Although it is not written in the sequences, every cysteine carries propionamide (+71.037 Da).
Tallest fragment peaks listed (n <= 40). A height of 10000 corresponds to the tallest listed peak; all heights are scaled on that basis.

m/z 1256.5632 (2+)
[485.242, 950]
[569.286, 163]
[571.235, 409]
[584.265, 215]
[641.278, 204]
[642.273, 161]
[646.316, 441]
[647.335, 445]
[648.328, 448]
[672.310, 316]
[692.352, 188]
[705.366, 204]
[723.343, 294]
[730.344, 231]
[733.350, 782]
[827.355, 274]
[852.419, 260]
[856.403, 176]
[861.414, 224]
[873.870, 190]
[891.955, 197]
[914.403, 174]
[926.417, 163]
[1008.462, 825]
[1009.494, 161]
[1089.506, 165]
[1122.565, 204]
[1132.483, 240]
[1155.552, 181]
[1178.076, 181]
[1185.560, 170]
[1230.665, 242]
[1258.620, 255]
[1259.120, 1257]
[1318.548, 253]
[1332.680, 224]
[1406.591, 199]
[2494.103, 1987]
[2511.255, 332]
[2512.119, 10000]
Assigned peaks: precursor = 2512.119, b5 = 485.242, y8 = 1008.462, y6 = 733.350, y5 = 646.316, b8-H2O = 827.355, b12 = 1318.548, y7 = 861.414, b9-H2O = 914.403
Match: NIADAWSSSEQESVFQSPESWK
Confidence: good, 90%
Also possible: none
Modifications: none | Formula: C110H158N28O40 | Calculated monoisotopic mass: 2511.1190 Da | Error: -2.9 ppm | Explained intensity: 58% | Bond coverage: 6 of 21 | From protein: Protein prune homolog 2 (PRUNE2, Q8WUY3) | Protein positions: 666-687 | Protein's organism: Homo sapiens

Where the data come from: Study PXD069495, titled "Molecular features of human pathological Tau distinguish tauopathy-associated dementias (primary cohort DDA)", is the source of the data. Species sampled: Homo sapiens. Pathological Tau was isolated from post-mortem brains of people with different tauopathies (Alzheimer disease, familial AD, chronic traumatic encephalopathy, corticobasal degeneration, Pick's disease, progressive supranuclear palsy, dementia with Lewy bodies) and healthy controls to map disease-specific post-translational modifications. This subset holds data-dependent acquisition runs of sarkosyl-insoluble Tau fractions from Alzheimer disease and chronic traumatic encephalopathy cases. Sample conditions: material: cerebral cortex; clinical group: chronic traumatic encephalopathy; extract: sarkosyl-insoluble fraction. Proteins were proteolysed with trypsin. Spectra were acquired on timsTOF Pro.